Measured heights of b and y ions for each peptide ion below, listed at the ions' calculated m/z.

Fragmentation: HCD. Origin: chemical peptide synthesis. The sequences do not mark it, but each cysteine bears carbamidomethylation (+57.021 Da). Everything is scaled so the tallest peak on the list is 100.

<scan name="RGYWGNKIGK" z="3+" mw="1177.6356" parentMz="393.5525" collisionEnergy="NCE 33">
<msms>
  <pt mz="147.113" relInt="34" ann="y1"/>
  <pt mz="204.134" relInt="55" ann="y2"/>
  <pt mz="214.130" relInt="28" ann="b2"/>
  <pt mz="317.218" relInt="40" ann="y3"/>
  <pt mz="377.193" relInt="100" ann="b3"/>
  <pt mz="445.313" relInt="14" ann="y4"/>
  <pt mz="488.262" relInt="6" ann="b8++"/>
  <pt mz="516.772" relInt="4" ann="b9++"/>
  <pt mz="559.356" relInt="8" ann="y5"/>
  <pt mz="563.273" relInt="20" ann="b4"/>
  <pt mz="616.378" relInt="33" ann="y6"/>
  <pt mz="620.294" relInt="36" ann="b5"/>
  <pt mz="734.337" relInt="26" ann="b6"/>
  <pt mz="862.432" relInt="11" ann="b7"/>
</msms>
</scan>

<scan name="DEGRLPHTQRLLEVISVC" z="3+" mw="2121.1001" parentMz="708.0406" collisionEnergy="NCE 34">
<msms>
  <pt mz="179.048" relInt="100" ann="y1"/>
  <pt mz="245.077" relInt="2" ann="b2"/>
  <pt mz="278.117" relInt="14" ann="y2"/>
  <pt mz="365.149" relInt="3" ann="y3"/>
  <pt mz="403.201" relInt="1" ann="b7++"/>
  <pt mz="458.199" relInt="3" ann="b4"/>
  <pt mz="571.283" relInt="2" ann="b5"/>
  <pt mz="595.805" relInt="3" ann="b10++"/>
  <pt mz="652.347" relInt="1" ann="b11++"/>
  <pt mz="708.889" relInt="3" ann="b12++"/>
  <pt mz="773.410" relInt="42" ann="b13++"/>
  <pt mz="805.395" relInt="2" ann="b7"/>
  <pt mz="822.944" relInt="34" ann="b14++"/>
  <pt mz="879.487" relInt="14" ann="b15++"/>
  <pt mz="923.003" relInt="25" ann="b16++"/>
  <pt mz="972.537" relInt="5" ann="b17++"/>
</msms>
</scan>

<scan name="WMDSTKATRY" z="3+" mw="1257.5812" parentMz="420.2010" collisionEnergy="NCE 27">
<msms>
  <pt mz="182.081" relInt="6" ann="y1"/>
  <pt mz="319.685" relInt="6" ann="y5++"/>
  <pt mz="338.182" relInt="2" ann="y2"/>
  <pt mz="370.208" relInt="4" ann="y6++"/>
  <pt mz="413.725" relInt="27" ann="y7++"/>
  <pt mz="439.230" relInt="13" ann="y3"/>
  <pt mz="471.238" relInt="35" ann="y8++"/>
  <pt mz="510.267" relInt="46" ann="y4"/>
  <pt mz="536.758" relInt="100" ann="y9++"/>
  <pt mz="638.362" relInt="11" ann="y5"/>
  <pt mz="739.410" relInt="4" ann="y6"/>
  <pt mz="826.442" relInt="5" ann="y7"/>
  <pt mz="941.469" relInt="3" ann="y8"/>
</msms>
</scan>

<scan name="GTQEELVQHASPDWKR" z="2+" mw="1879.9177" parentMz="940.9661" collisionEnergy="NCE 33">
<msms>
  <pt mz="159.076" relInt="3" ann="b2"/>
  <pt mz="175.119" relInt="57" ann="y1"/>
  <pt mz="287.135" relInt="11" ann="b3"/>
  <pt mz="303.214" relInt="8" ann="y2"/>
  <pt mz="416.178" relInt="21" ann="b4"/>
  <pt mz="489.293" relInt="79" ann="y3"/>
  <pt mz="498.754" relInt="4" ann="y8++"/>
  <pt mz="545.220" relInt="24" ann="b5"/>
  <pt mz="604.320" relInt="4" ann="y4"/>
  <pt mz="612.318" relInt="9" ann="y10++"/>
  <pt mz="658.304" relInt="27" ann="b6"/>
  <pt mz="668.860" relInt="13" ann="y11++"/>
  <pt mz="701.373" relInt="63" ann="y5"/>
  <pt mz="733.381" relInt="14" ann="y12++"/>
  <pt mz="757.373" relInt="21" ann="b7"/>
  <pt mz="788.405" relInt="71" ann="y6"/>
  <pt mz="797.902" relInt="12" ann="y13++"/>
  <pt mz="853.910" relInt="8" ann="b15++"/>
  <pt mz="859.442" relInt="78" ann="y7"/>
  <pt mz="861.932" relInt="6" ann="y14++"/>
  <pt mz="885.431" relInt="10" ann="b8"/>
  <pt mz="912.455" relInt="3" ann="y15++"/>
  <pt mz="996.501" relInt="100" ann="y8"/>
  <pt mz="1022.490" relInt="21" ann="b9"/>
  <pt mz="1093.527" relInt="31" ann="b10"/>
  <pt mz="1124.560" relInt="91" ann="y9"/>
  <pt mz="1180.559" relInt="20" ann="b11"/>
  <pt mz="1223.628" relInt="54" ann="y10"/>
  <pt mz="1336.712" relInt="22" ann="y11"/>
  <pt mz="1392.639" relInt="16" ann="b13"/>
  <pt mz="1465.755" relInt="13" ann="y12"/>
  <pt mz="1594.797" relInt="6" ann="y13"/>
  <pt mz="1706.813" relInt="8" ann="b15"/>
</msms>
</scan>

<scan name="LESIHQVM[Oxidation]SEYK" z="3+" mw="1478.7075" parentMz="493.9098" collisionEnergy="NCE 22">
<msms>
  <pt mz="147.113" relInt="2" ann="y1"/>
  <pt mz="243.134" relInt="25" ann="b2"/>
  <pt mz="310.176" relInt="7" ann="y2"/>
  <pt mz="330.166" relInt="1" ann="b3"/>
  <pt mz="354.687" relInt="2" ann="b6++"/>
  <pt mz="404.222" relInt="1" ann="b7++"/>
  <pt mz="477.739" relInt="1" ann="b8++"/>
  <pt mz="519.240" relInt="13" ann="y8++"/>
  <pt mz="526.251" relInt="2" ann="y4"/>
  <pt mz="575.782" relInt="3" ann="y9++"/>
  <pt mz="585.777" relInt="1" ann="b10++"/>
  <pt mz="619.298" relInt="100" ann="y10++"/>
  <pt mz="673.286" relInt="3" ann="y5"/>
  <pt mz="683.819" relInt="46" ann="y11++"/>
  <pt mz="772.355" relInt="2" ann="y6"/>
  <pt mz="900.413" relInt="2" ann="y7"/>
  <pt mz="1037.472" relInt="1" ann="y8"/>
</msms>
</scan>

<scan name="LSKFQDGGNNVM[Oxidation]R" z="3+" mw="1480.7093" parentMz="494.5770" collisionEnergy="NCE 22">
<msms>
  <pt mz="175.119" relInt="5" ann="y1"/>
  <pt mz="201.123" relInt="10" ann="b2"/>
  <pt mz="211.115" relInt="2" ann="y3++"/>
  <pt mz="268.136" relInt="4" ann="y4++"/>
  <pt mz="302.676" relInt="2" ann="b5++"/>
  <pt mz="322.154" relInt="21" ann="y2"/>
  <pt mz="325.158" relInt="7" ann="y5++"/>
  <pt mz="329.218" relInt="2" ann="b3"/>
  <pt mz="353.669" relInt="4" ann="y6++"/>
  <pt mz="360.190" relInt="8" ann="b6++"/>
  <pt mz="382.179" relInt="6" ann="y7++"/>
  <pt mz="388.701" relInt="4" ann="b7++"/>
  <pt mz="417.211" relInt="4" ann="b8++"/>
  <pt mz="421.223" relInt="20" ann="y3"/>
  <pt mz="439.693" relInt="4" ann="y8++"/>
  <pt mz="474.233" relInt="12" ann="b9++"/>
  <pt mz="476.287" relInt="2" ann="b4"/>
  <pt mz="503.722" relInt="2" ann="y9++"/>
  <pt mz="531.254" relInt="11" ann="b10++"/>
  <pt mz="535.266" relInt="25" ann="y4"/>
  <pt mz="577.256" relInt="5" ann="y10++"/>
  <pt mz="580.788" relInt="4" ann="b11++"/>
  <pt mz="604.345" relInt="6" ann="b5"/>
  <pt mz="641.304" relInt="33" ann="y11++"/>
  <pt mz="649.309" relInt="11" ann="y5"/>
  <pt mz="654.306" relInt="1" ann="b12++"/>
  <pt mz="684.820" relInt="100" ann="y12++"/>
  <pt mz="706.330" relInt="9" ann="y6"/>
  <pt mz="719.372" relInt="7" ann="b6"/>
  <pt mz="763.352" relInt="10" ann="y7"/>
  <pt mz="776.394" relInt="3" ann="b7"/>
  <pt mz="833.415" relInt="6" ann="b8"/>
  <pt mz="878.378" relInt="5" ann="y8"/>
  <pt mz="947.458" relInt="3" ann="b9"/>
  <pt mz="1061.501" relInt="2" ann="b10"/>
</msms>
</scan>

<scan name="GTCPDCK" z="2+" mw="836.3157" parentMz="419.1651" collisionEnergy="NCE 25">
<msms>
  <pt mz="147.113" relInt="10" ann="y1"/>
  <pt mz="159.076" relInt="18" ann="b2"/>
  <pt mz="307.143" relInt="43" ann="y2"/>
  <pt mz="319.107" relInt="5" ann="b3"/>
  <pt mz="340.131" relInt="55" ann="y5++"/>
  <pt mz="422.170" relInt="9" ann="y3"/>
  <pt mz="519.223" relInt="100" ann="y4"/>
  <pt mz="679.254" relInt="51" ann="y5"/>
</msms>
</scan>

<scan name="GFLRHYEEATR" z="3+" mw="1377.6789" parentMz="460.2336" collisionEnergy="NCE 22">
<msms>
  <pt mz="175.119" relInt="6" ann="y1"/>
  <pt mz="205.097" relInt="10" ann="b2"/>
  <pt mz="276.167" relInt="4" ann="y2"/>
  <pt mz="306.174" relInt="22" ann="b5++"/>
  <pt mz="347.204" relInt="22" ann="y3"/>
  <pt mz="384.680" relInt="33" ann="y6++"/>
  <pt mz="387.706" relInt="34" ann="b6++"/>
  <pt mz="452.227" relInt="70" ann="b7++"/>
  <pt mz="453.209" relInt="11" ann="y7++"/>
  <pt mz="474.282" relInt="7" ann="b4"/>
  <pt mz="476.246" relInt="65" ann="y4"/>
  <pt mz="516.749" relInt="21" ann="b8++"/>
  <pt mz="531.260" relInt="26" ann="y8++"/>
  <pt mz="552.267" relInt="5" ann="b9++"/>
  <pt mz="587.802" relInt="100" ann="y9++"/>
  <pt mz="602.791" relInt="2" ann="b10++"/>
  <pt mz="605.289" relInt="55" ann="y5"/>
  <pt mz="611.341" relInt="55" ann="b5"/>
  <pt mz="768.352" relInt="16" ann="y6"/>
  <pt mz="774.405" relInt="3" ann="b6"/>
</msms>
</scan>